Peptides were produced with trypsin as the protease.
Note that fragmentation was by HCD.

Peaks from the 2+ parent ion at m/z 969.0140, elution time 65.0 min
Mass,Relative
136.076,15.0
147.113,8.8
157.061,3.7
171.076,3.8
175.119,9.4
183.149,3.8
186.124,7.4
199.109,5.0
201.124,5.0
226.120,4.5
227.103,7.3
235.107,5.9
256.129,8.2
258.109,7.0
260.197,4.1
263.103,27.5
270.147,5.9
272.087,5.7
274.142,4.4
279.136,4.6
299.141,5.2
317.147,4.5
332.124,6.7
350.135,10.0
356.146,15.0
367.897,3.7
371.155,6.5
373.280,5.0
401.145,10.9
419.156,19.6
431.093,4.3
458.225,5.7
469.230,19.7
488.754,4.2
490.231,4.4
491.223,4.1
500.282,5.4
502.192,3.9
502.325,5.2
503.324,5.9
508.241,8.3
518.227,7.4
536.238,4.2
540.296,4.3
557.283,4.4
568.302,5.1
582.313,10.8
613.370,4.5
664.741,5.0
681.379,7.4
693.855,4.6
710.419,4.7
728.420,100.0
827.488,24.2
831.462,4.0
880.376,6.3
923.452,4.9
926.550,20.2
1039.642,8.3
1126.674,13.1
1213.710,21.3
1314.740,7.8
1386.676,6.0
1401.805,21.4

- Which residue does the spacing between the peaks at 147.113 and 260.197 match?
  gap=113.084; residue=leucine or isoleucine (L/I); residue mass=113.084

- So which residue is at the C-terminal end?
  Lysine, symbol K.

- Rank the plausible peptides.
  FDSSVSTSSIVVPEELLK (prob. 0.99)

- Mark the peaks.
  147.113 (y1); 199.109 (int. PE-CO); 201.124 (int. SI); 227.103 (int. PE); 235.107 (a2); 256.129 (int. SSV-H2O); 260.197 (y2); 263.103 (b2); 274.142 (int. SSV); 332.124 (b3-H2O); 350.135 (b3); 356.146 (int. PEE); 373.280 (y3); 419.156 (b4-H2O); 469.230 (int. PEEL); 502.325 (y4); 508.241 (a5); 518.227 (b5-H2O); 536.238 (b5); 582.313 (int. PEELL); 728.420 (y6); 827.488 (y7); 880.376 (b9-H2O); 926.550 (y8); 1039.642 (y9); 1126.674 (y10); 1213.710 (y11); 1314.740 (y12)

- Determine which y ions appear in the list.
  y1, y2, y3, y4, y6, y7, y8, y9, y10, y11 and y12.